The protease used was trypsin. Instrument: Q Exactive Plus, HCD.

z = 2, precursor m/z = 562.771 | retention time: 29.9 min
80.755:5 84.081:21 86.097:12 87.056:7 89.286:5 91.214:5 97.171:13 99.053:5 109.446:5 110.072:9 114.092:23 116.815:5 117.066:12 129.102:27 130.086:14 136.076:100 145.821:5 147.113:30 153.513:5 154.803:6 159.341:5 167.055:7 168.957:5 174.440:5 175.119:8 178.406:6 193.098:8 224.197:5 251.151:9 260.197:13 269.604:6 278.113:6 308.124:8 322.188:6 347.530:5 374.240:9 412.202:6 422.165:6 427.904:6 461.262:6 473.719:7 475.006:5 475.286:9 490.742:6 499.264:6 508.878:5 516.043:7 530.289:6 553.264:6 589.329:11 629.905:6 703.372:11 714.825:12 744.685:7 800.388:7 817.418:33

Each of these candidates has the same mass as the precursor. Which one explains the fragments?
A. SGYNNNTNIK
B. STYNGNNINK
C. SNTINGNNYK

Choice A (SGYNNNTNIK). The counts of b and y ions that match are 10 for A, 2 for B and 1 for C.

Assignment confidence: near certain, 99%
Marked peaks:
84.08 immonium K-NH3
86.10 immonium L/I
87.06 immonium N
117.07 a2+
129.10 y1-H2O+
130.09 y1-NH3+
136.08 immonium Y
147.11 y1+
260.20 y2+
278.11 YN internal
308.12 b3+
374.24 y3+
422.17 b4+
475.29 y4+
490.74 y8++
589.33 y5+
703.37 y6+
800.39 y7-NH3+
817.42 y7+